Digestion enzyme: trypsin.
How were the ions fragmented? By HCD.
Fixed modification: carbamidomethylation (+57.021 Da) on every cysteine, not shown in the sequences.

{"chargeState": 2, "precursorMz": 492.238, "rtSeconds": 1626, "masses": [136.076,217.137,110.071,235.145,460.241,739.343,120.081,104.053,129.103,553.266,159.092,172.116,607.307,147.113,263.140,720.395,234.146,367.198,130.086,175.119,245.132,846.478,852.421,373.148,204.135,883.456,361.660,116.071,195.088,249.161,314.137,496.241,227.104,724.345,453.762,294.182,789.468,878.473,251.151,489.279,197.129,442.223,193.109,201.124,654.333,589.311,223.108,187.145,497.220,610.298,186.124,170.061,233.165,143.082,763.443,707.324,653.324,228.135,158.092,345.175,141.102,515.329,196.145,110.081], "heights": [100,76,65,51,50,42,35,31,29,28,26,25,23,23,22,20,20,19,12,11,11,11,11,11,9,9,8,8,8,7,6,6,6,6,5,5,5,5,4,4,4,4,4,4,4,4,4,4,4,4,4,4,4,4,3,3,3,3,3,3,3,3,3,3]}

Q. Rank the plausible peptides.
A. MLWGEYGK - 99%

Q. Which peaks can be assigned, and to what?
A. immonium M at 104.05, y1-18 at 129.10, y1-17 at 130.09, immonium Y at 136.08, y1 at 147.11, immonium W at 159.09, y2-18 at 186.12, y2 at 204.14, a2 at 217.14, b2 at 245.13, y6-17^2 at 361.66, y3 at 367.20, int WGE at 373.15, y4 at 496.24, y5 at 553.27, y6 at 739.34, y7 at 852.42

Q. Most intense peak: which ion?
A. m/z 136.076 is due to immonium Y, that is, the immonium ion of tyrosine.